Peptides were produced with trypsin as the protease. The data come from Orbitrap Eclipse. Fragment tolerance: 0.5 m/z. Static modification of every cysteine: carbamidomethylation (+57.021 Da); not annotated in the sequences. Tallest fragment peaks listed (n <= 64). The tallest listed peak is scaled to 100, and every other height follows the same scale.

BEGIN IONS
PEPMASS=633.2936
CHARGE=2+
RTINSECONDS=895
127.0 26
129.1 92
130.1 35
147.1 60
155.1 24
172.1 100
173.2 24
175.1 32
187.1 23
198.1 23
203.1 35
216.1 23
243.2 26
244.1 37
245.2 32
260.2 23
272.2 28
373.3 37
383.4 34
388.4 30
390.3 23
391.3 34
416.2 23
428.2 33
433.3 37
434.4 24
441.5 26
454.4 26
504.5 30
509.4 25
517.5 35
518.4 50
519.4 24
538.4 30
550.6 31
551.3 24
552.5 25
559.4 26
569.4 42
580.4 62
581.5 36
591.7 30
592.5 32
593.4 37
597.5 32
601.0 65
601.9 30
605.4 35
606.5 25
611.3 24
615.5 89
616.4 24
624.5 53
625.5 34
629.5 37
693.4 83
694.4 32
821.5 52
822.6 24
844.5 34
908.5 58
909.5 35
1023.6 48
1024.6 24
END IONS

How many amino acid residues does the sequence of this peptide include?
Peptide length = 12 residues.

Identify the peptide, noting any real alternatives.
GNADSQLM(ox)NTAK
Confidence: almost certain

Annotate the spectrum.
147.1 = y1, 433.3 = y4, 580.4 = y5, 693.4 = y6, 821.5 = y7, 908.5 = y8, 1023.6 = y9, 172.1 = b2, 243.2 = b3, 129.1 = y1-H2O, 416.2 = y4-NH3, 155.1 = b2-NH3, 428.2 = b5-NH3, 624.5 = precursor-H2O^2, 694.4 = y6+i, 822.6 = y7+i, 909.5 = y8+i, 1024.6 = y9+i

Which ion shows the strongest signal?
You are looking at b2 at m/z 172.1, which corresponds to the first 2 residues (GN), charge 1+.